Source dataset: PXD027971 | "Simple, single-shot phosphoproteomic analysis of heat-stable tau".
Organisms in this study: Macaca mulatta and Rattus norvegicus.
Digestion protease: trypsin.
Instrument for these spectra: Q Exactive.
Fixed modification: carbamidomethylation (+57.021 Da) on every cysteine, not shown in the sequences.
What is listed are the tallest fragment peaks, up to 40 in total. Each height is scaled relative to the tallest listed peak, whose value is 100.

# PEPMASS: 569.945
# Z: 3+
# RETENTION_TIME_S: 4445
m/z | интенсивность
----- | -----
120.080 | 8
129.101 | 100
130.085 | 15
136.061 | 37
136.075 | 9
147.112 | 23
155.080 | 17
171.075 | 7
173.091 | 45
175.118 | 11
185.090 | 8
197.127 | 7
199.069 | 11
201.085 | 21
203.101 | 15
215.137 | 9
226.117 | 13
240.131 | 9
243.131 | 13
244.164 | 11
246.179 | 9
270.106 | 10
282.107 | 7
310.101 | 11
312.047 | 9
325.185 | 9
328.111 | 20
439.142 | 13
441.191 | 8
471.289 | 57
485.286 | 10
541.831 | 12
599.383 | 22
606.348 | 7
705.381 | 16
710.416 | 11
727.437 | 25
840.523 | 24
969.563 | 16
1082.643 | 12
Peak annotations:
- 147.112: y1
- 246.179: y2
- 471.289: y4
- 599.383: y5
- 727.437: y6
- 840.523: y7
- 969.563: y8
- 485.286: y8²⁺
- 1082.643: y9
- 541.831: y9²⁺
- 606.348: y10²⁺
- 201.085: b2
- 129.101: y1-H2O
- 130.085: y1-NH3
- 710.416: y6-NH3
- 705.381: y12-H3PO4²⁺
- 270.106: b3-H3PO4
- 173.091: a2
- 215.137: EL-CO internal
- 226.117: PQ internal
- 243.131: EL internal
- 325.185: PQV internal
Call: AES(ph)EELEIQKPQVK
Match probability: 99%
Modified residues: phosphorylation on S3 | Elemental formula: C70H119N18O29P | Share of listed intensity explained: 69% | Source protein: SRC kinase signaling inhibitor 1 (Srcin1, Q9QXY2) | Location: 1075-1088 | Protein's organism: Rattus norvegicus | Neutral mass: 1706.813 Da | Residues whose order the peaks leave open: A1-E2, S3-E4, P11-Q12